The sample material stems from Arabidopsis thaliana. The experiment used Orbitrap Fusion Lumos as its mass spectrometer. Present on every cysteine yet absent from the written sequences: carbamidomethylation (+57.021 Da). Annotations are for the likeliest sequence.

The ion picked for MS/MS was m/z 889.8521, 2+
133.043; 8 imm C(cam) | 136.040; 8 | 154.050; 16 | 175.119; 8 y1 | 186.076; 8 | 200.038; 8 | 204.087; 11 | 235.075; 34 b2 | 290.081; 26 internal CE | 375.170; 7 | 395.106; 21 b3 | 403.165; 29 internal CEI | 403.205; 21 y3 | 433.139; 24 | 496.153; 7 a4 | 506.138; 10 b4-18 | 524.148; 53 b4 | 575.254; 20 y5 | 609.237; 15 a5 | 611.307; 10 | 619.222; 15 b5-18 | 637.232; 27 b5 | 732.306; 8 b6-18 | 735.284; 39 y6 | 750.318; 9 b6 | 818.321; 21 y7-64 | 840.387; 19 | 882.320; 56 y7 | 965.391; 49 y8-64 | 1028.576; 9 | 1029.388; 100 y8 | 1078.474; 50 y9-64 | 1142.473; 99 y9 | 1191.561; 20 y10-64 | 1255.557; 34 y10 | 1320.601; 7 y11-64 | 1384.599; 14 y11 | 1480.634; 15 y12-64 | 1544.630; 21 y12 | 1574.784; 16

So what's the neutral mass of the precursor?
A neutral mass of 1777.690 Da follows from (m/z − 1.00728) × 2.

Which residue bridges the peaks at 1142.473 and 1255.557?
With a residue mass of 113.084, leucine or isoleucine (L/I) matches the gap of 113.084.

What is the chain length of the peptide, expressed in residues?
Number of residues: 14.

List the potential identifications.
SM[+15.9949]CEILFM[+15.9949]CGDNNR 99%

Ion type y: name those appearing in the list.
y1, y3, y5, y6, y7, y8, y9, y10, y11 and y12.

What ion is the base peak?
The peak at m/z 1029.388 is y8: the last 8 residues (FMCGDNNR), charge 1+.

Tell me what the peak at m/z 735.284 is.
The ion observed at m/z 735.284 is y6. It represents the last 6 residues (CGDNNR), charge 1+.